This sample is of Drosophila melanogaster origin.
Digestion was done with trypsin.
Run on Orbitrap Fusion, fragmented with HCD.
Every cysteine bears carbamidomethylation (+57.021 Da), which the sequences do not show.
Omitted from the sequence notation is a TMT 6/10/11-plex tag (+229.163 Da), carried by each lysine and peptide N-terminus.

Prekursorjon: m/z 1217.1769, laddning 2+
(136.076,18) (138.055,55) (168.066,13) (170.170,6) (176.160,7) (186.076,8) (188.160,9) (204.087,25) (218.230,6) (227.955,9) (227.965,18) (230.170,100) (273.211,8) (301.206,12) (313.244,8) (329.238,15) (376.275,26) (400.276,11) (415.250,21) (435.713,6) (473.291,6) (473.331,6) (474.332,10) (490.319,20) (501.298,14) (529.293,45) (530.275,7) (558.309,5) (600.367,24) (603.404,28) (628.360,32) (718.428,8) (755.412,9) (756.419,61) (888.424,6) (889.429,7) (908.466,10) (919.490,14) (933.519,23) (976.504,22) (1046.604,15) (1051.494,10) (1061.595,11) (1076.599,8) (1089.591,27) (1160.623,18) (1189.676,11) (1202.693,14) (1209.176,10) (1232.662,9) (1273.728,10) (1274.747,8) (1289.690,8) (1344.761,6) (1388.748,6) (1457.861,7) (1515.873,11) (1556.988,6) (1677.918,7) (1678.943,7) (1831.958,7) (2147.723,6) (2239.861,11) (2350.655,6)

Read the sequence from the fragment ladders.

The precursor at m/z 1217.1769, charge 2+, has a neutral mass of 2432.339 Da.

The y series goes from the C-terminus, and its starting value is water plus a proton (19.018):
y1 376.275: +357.257 = K(+229.16)
y2 490.319: +114.044 = N
y3 603.404: +113.085 = L/I
y4 718.428: +115.024 = D
y6 933.519: +215.091 = a mass that would fit N + T, or Q + S
y7 1046.604: +113.085 = L/I
y ion 1202.693: +156.089 = a mass that would fit R, or G + V
y ion 1273.728: +71.035 = A
y ion 1344.761: +71.033 = A
y ion 1457.861: +113.100 = L/I
From the last y ion up to MH+: 975.49 = an open gap

b-ion ladder, read starting at the N-terminus, from a single proton (1.007):
b1 301.206: +300.199 = A with the terminal +229.16
b2 415.250: +114.044 = N
b3 529.293: +114.043 = N
b4 628.360: +99.067 = V
b5 756.419: +128.059 = Q
b6 919.490: +163.071 = Y
b7 976.504: +57.014 = G
b8 1089.591: +113.087 = L/I
b9 1160.623: +71.032 = A

The steps fix ANNVQYGLAA(156.089 Da)L(215.091 Da)DLNK, where a mass stands for residues that they leave open. Any L could be I.

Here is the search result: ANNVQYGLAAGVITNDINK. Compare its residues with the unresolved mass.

156.089 = GV (calculated 156.090)
215.091 = TN (calculated 215.091)
The whole peptide comes to 2432.343 Da, against 2432.339 measured.

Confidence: confident
Marked peaks: 136.076 is imm Y; 230.170 is tag ion; 273.211 is a_1; 301.206 is b_1; 376.275 is y_1; 415.250 is b_2; 473.291 is y_2-NH3; 490.319 is y_2; 501.298 is a_3; 529.293 is b_3; 600.367 is a_4; 603.404 is y_3; 628.360 is b_4; 718.428 is y_4; 756.419 is b_5; 919.490 is b_6; 933.519 is y_6; 976.504 is b_7; 1046.604 is y_7; 1061.595 is a_8; 1089.591 is b_8; 1160.623 is b_9; 1202.693 is y_9; 1273.728 is y_10; 1344.761 is y_11; 1457.861 is y_12; 1677.918 is y_14